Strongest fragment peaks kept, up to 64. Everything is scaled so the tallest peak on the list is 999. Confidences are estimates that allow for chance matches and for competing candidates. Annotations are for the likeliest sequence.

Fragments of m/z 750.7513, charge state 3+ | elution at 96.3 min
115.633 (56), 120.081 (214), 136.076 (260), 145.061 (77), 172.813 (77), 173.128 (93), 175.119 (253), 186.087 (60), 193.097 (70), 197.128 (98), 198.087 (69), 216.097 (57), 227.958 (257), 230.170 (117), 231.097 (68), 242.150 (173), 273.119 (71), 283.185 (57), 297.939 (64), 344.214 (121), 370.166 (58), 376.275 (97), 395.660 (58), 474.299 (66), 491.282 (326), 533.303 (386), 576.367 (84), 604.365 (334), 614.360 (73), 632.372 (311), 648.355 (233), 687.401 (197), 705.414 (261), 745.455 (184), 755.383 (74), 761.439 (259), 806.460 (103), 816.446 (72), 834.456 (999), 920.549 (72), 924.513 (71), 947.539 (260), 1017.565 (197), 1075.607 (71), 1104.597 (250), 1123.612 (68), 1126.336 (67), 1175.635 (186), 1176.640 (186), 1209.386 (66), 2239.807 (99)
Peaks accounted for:
- 120.081: F immonium
- 145.061: SG internal
- 175.119: y1
- 198.087: SQ-H2O internal
- 216.097: SQ internal
- 230.170: tag ion
- 231.097: TE internal
- 242.150: LQ internal
- 273.119: GSQ internal
- 344.214: b1
- 491.282: b2
- 533.303: y5
- 576.367: a3
- 604.365: b3
- 614.360: y6-H2O
- 632.372: y6
- 687.401: b4-H2O
- 705.414: b4
- 745.455: y7
- 806.460: a5
- 816.446: b5-H2O
- 834.456: b5
- 947.539: b6
- 1017.565: y10
- 1075.607: b7
- 1104.597: y11
- 1175.635: y12
- 1176.640: y12 M+1
Possible sequences:
1) [TMT6plex]-NFLTELQASGSQLVGTSLR (confidence 99%)
Modifications: a TMT 6/10/11-plex tag on the N-terminus; Formula: C95[13C]4H165N26[15N]O32; Monoisotopic mass: 2249.2219 Da; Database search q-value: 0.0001; Protein match: Nuclear protein localization protein 4 homolog (Npl4, Q9VBP9); Location: 78-96; Precursor neutral mass: 2249.232 Da

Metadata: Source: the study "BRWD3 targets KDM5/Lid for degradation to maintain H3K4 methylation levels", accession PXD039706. Taxon: Drosophila melanogaster. Experimental condition: material: embryos; time: 18-24 h after egg laying; extract: anti-HA immunoprecipitation; mixed conditions: BRWD3-HA IP and Oregon-R control IP, 3 replicates each. The protein sample was treated with trypsin for digestion. Setup: Orbitrap Fusion, HCD.